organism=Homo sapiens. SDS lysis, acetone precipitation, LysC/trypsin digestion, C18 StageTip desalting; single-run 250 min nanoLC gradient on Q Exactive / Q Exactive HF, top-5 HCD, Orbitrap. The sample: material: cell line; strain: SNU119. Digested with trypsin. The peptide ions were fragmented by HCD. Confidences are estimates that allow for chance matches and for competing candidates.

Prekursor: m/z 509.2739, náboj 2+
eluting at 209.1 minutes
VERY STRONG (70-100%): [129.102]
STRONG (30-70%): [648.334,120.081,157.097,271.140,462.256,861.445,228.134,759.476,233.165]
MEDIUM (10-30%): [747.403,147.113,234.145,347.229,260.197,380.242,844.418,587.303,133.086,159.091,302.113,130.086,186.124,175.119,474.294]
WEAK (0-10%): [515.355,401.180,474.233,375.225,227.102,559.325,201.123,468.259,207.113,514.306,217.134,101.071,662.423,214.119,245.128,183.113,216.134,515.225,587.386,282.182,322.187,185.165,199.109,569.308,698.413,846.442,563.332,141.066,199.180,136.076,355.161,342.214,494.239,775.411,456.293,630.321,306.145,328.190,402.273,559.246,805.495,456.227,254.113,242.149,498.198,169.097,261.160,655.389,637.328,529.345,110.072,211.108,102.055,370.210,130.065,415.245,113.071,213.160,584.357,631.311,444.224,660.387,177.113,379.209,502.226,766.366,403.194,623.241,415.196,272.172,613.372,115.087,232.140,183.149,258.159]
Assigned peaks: y1 (147.113), y2 (234.145), y3 (347.229), y4 (462.256), y5 (648.334), y6 (747.403), y7 (861.445), b1 (157.097), b2 (271.140), b3 (370.210), y1-17 (130.086), y2-18 (216.134), y5-18 (630.321), y5-17 (631.311), y7-17 (844.418), b2-17 (254.113), a1 (129.102), a3 (342.214), int LS-18 (183.113), int NV-28 (186.124), int LS (201.123), int NV (214.119), int WD (302.113), int VWD (401.180), int WDL (415.196), int WDLS (502.226), int NVWD (515.225), imm. W (159.091)
Leading candidate: (carb)-LNVWDLSK (confidence 99%)
Modifications: carbamylation on the N-terminus
Precursor mass error: +4.1 ppm
Explained intensity: 49%
Precursor neutral mass: 1016.533 Da
Residues whose order the peaks leave open: none